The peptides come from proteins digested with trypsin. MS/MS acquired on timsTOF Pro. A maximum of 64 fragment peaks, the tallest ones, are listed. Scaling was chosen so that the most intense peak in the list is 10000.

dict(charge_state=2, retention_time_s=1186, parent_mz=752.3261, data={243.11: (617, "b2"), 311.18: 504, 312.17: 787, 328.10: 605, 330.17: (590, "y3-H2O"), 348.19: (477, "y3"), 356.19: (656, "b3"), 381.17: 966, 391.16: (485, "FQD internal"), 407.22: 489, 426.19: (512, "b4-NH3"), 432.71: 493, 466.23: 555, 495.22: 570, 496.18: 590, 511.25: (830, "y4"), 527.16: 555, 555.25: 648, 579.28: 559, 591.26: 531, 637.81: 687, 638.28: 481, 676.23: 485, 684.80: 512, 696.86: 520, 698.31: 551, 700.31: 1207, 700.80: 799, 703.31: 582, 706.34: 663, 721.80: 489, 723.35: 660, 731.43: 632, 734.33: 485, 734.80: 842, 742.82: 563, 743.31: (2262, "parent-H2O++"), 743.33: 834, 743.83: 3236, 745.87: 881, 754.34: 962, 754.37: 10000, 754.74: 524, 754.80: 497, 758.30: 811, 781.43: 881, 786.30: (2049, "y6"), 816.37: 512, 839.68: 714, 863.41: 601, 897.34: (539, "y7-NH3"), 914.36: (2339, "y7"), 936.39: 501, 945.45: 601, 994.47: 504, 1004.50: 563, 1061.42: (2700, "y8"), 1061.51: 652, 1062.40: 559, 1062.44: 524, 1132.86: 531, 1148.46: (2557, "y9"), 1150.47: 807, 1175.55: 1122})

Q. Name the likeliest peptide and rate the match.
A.
1) QNLSFQDC(cam)YSNK, probability 99%

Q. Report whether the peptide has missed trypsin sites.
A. No missed cleavages.

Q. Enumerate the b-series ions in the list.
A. b2 and b3.